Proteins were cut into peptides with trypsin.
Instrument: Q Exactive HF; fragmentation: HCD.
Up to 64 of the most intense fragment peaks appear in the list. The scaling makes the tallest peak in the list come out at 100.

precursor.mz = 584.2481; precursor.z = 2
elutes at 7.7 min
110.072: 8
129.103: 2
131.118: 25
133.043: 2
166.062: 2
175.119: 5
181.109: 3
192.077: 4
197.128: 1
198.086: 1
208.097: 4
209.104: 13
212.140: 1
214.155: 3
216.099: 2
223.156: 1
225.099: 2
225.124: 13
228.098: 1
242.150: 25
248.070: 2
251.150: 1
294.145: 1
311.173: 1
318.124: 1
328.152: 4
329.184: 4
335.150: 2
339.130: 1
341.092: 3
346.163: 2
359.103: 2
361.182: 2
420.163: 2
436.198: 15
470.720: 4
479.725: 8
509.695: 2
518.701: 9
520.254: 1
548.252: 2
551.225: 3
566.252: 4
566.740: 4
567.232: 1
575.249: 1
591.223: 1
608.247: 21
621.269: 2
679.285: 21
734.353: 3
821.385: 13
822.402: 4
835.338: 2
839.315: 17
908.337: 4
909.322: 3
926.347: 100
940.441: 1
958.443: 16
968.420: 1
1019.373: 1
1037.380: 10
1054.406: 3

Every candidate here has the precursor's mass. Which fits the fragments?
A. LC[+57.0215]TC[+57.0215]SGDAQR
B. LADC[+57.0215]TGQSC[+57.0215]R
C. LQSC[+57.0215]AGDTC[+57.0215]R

LQSC[+57.0215]AGDTC[+57.0215]R (C). The b and y ions that match come to 2 for A, 3 for B and 12 for C.

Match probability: 0.99
Ions assigned:
175.119 → y1+
335.150 → y2+
436.198 → y3+
551.225 → y4+
608.247 → y5+
679.285 → y6+
839.315 → y7+
420.163 → y7++
926.347 → y8+
1054.406 → y9+
242.150 → b2+
329.184 → b3+
318.124 → y2-NH3+
591.223 → y5-NH3+
908.337 → y8-H2O+
909.322 → y8-NH3+
1037.380 → y9-NH3+
518.701 → y9-H2O++
225.124 → b2-NH3+
311.173 → b3-H2O+
214.155 → a2+
575.249 → precursor-H2O++
198.086 → int QS-H2O
216.099 → int QS
248.070 → int SC[+57.0215]
133.043 → C(cam) immonium